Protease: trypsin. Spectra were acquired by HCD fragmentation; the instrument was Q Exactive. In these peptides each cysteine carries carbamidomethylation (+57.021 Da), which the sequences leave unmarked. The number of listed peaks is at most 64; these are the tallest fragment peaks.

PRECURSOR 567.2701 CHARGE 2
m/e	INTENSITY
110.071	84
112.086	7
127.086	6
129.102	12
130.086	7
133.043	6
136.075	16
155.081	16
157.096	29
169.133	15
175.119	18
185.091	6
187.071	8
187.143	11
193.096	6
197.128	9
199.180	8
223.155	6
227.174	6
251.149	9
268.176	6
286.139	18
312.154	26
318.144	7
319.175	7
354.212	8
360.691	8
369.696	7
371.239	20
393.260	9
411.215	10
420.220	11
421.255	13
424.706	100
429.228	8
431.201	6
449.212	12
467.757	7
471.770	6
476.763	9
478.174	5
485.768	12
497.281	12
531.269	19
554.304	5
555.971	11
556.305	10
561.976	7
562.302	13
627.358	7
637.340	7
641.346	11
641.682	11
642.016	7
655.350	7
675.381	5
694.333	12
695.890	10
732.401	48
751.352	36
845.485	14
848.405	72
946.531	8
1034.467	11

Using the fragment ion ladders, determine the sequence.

In neutral form, the 2+ precursor at m/z 567.2701 has a mass of 1132.526 Da.

y fragments, read from the C-terminus, starting with one water and one proton (19.018):
y1 175.119: +156.101 = R
y3 371.239: +196.120 = a gap, perhaps P + V
y4 531.269: +160.030 = C(+57.02)
y5 694.333: +163.064 = Y
y6 751.352: +57.019 = G
y7 848.405: +97.053 = P
y ion 1034.467: +186.062 = a gap, perhaps W, or A + D, or E + G
Final y -> MH+: 99.07 = V

From the N-terminus, the b series, with one proton (1.007) as its origin:
b ion 157.096: +156.089 = a gap, perhaps R, or G + V
b ion 286.139: +129.043 = E

The complement of y 1034.467 lies 57.02 from b 157.096: G

Together the steps give VGEPGYC<196.120>R, with each open stretch written as its mass.

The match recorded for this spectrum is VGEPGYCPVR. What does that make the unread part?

- PV: calculated 196.121, observed 196.120
Peptide mass: 1132.534 Da (calculated).

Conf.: 0.99
What each peak is:
175.119: y1
371.239: y3
531.269: y4
694.333: y5
751.352: y6
848.405: y7
424.706: y7++
1034.467: y9
157.096: b2
286.139: b3
354.212: y3-NH3
129.102: a2
318.144: internal PGY
478.174: internal PGYC
112.086: immonium R-NH3
133.043: immonium C(cam)
136.075: immonium Y